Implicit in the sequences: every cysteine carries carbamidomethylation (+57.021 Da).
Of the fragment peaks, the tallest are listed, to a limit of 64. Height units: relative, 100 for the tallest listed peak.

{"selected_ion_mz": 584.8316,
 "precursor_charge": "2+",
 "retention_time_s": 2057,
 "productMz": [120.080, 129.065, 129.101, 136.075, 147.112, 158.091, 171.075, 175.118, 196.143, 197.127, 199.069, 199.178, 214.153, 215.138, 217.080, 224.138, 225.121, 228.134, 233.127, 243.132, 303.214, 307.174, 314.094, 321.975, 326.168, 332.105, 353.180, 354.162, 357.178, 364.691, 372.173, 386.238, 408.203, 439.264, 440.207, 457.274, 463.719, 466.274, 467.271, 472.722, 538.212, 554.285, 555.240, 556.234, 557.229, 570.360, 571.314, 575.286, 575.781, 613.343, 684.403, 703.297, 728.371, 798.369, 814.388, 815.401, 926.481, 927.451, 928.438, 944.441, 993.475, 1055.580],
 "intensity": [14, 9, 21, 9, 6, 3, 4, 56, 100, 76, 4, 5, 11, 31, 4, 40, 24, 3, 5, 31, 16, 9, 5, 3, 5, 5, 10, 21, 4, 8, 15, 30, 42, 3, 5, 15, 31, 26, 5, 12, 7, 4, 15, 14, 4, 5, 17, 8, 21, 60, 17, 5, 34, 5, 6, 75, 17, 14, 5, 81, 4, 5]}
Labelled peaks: 129.101 (y1-H2O), 147.112 (y1), 215.138 (a2), 225.121 (b2-H2O), 243.132 (b2), 354.162 (b3-H2O), 372.173 (b3), 386.238 (y4), 457.274 (y5), 570.360 (y6), 684.403 (y7), 1055.580 (y10)
Assignment: LEELNIAPAAK
Match probability: 0.99
Mods: none; Theoretical neutral mass: 1167.6499 Da; Precursor mass error: -1.1 ppm; Matched intensity: 19%; Cleavages seen: 8 of 10; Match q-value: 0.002; Source protein: Argonaute protein wago-4 (wago-4, O62275); Protein's organism: Caenorhabditis elegans; Measured neutral mass: 1167.649 Da; Order not shown by the fragments: P8-A10

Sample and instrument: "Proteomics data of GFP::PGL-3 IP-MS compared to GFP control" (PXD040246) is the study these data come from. Biological source: Caenorhabditis elegans. Immunoprecipitation-mass spectrometry was used to identify protein components of PGL granules in heat-stressed Caenorhabditis elegans embryos. GFP::PGL-3 was pulled down with GFP-Trap beads from extracts of embryos grown at 26 °C and compared with a GFP-only control pull-down. Experimental condition: material: embryos; treatment: heat stress (26 °C); extract: GFP-Trap immunoprecipitation. Cleavage enzyme: trypsin. Instrument used: Orbitrap Exploris 480. Fragmentation used: HCD.